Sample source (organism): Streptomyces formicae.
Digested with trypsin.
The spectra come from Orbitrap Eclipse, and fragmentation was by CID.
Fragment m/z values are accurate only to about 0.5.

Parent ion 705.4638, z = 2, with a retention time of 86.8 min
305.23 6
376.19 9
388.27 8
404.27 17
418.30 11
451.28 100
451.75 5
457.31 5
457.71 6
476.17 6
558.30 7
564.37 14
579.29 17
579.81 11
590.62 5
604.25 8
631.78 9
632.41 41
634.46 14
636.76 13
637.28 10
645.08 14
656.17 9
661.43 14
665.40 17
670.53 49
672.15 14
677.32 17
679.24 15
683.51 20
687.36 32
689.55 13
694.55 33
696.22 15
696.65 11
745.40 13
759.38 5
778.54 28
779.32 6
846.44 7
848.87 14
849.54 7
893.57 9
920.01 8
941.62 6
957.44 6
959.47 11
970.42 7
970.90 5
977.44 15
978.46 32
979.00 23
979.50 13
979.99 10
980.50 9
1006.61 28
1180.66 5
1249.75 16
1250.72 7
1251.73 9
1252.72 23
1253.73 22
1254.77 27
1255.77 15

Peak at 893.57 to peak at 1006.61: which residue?
They sit 113.04 apart, and that matches leucine or isoleucine (L/I) (residue mass 113.08).

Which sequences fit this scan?
[+304.2071]-VLDLTLK[+304.2071]
Probability: 0.99
Not ruled out: -

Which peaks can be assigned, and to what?
376.19 -> a1, 404.27 -> b1, 451.28 -> y1, 564.37 -> y2, 632.41 -> b3, 665.40 -> y3, 696.65 -> p-18^2+, 745.40 -> b4, 778.54 -> y4, 846.44 -> b5, 893.57 -> y5, 941.62 -> b6-18, 959.47 -> b6, 1006.61 -> y6

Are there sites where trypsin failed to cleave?
No missed sites.

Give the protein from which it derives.
Putative nucleotide sugar-1-phosphate transferase (KY5_7127, A0A291QL22), residues 39 to 45.

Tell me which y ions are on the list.
y1, y2, y3, y4, y5 and y6.

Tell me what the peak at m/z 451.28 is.
mz=451.28; ion=y1; description=the last residue (K), charge 1+